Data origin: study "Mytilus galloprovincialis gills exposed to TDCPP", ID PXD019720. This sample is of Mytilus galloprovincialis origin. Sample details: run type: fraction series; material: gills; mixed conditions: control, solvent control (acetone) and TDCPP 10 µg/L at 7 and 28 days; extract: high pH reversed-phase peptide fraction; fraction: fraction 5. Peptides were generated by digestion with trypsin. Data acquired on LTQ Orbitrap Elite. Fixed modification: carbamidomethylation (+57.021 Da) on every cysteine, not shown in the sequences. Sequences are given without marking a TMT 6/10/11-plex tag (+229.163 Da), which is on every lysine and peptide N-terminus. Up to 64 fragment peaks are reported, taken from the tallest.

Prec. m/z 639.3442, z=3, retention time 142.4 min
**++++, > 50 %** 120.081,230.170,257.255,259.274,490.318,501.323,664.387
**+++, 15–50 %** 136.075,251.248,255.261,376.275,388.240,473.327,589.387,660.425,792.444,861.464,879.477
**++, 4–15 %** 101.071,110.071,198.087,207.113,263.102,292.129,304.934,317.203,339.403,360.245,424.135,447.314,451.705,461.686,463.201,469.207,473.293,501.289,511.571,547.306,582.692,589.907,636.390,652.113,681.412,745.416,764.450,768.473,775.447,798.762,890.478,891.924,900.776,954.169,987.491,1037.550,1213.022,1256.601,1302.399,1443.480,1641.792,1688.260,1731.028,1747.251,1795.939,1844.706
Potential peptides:
- SALYQSFDDAVNK (0.99)
Calculated monoisotopic mass: 1915.0093 Da
Error: +0.8 ppm
Share of listed intensity explained: 64%
Bond coverage: 12 of 12
Protein's organism: Mytilus galloprovincialis
Peak assignments:
501.32 b3
664.39 b4
490.32 y2
120.08 F immonium
230.17 intact tag
376.28 y1
792.44 b5
136.08 Y immonium
589.39 y3
388.24 b2
861.46 b6-H2O
473.33 a3
879.48 b6
660.43 y4
1256.60 b9
360.25 a2
764.45 a5
263.10 int(FD)
890.48 y6
636.39 a4
775.45 y5
101.07 Q immonium
473.29 y2-NH3
317.20 b1
1037.55 y7
292.13 int(YQ)